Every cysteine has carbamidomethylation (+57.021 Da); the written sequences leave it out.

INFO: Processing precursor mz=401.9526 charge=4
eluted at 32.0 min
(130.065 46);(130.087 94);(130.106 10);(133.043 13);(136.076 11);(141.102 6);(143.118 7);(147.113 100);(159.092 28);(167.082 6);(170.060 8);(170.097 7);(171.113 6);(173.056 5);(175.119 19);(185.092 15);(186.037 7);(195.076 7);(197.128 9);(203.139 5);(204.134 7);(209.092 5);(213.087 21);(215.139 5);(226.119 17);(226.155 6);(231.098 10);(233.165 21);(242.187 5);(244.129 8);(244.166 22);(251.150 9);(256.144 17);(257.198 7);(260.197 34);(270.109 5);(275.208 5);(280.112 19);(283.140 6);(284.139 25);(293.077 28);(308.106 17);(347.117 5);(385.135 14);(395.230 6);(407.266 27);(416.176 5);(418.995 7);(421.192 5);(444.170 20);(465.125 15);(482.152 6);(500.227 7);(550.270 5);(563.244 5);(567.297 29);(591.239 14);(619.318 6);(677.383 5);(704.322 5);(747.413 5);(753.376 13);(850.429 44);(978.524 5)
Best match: NPDGDKKPWCFIK
Confidence in the match: 99%
Elemental formula: C73H109N19O20S | Calculated monoisotopic mass: 1603.7817 Da | Source protein: Factor VII-activating protease (HABP2, A0A5F5PJC3) | Location: 207-219 | Precursor neutral mass: 1603.781 Da
Annotation: 130.09 (y1-NH3) | 133.04 (Imm-C(cam)) | 147.11 (y1) | 159.09 (Imm-W) | 173.06 (internal DG) | 185.09 (internal PD-CO) | 195.08 (b2-NH3) | 204.13 (y3 2+) | 213.09 (internal PD) | 226.16 (internal KP) | 242.19 (y2-H2O) | 244.13 (internal DK) | 256.14 (internal PW-CO) | 257.20 (internal KK) | 260.20 (y2) | 270.11 (internal PDG) | 280.11 (internal CF-CO) | 284.14 (internal PW) | 308.11 (internal CF) | 347.12 (internal WC) | 385.14 (internal PDGD) | 407.27 (y3) | 416.18 (internal DGDK) | 421.19 (internal CFI) | 444.17 (internal PWC) | 482.15 (b5-NH3) | 550.27 (y4-NH3) | 567.30 (y4) | 591.24 (internal PWCF) | 704.32 (internal PWCFI) | 753.38 (y5) | 850.43 (y6) | 978.52 (y7)

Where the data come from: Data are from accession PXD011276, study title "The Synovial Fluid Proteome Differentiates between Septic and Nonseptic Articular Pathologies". Taxonomy: Equus caballus. Sample conditions: material: synovial fluid; health: healthy; collection: post mortem, abattoir; extract: ProteoMiner low-abundance protein enrichment, on-bead tryptic digest. The digestion used trypsin. Instrument | Q Exactive.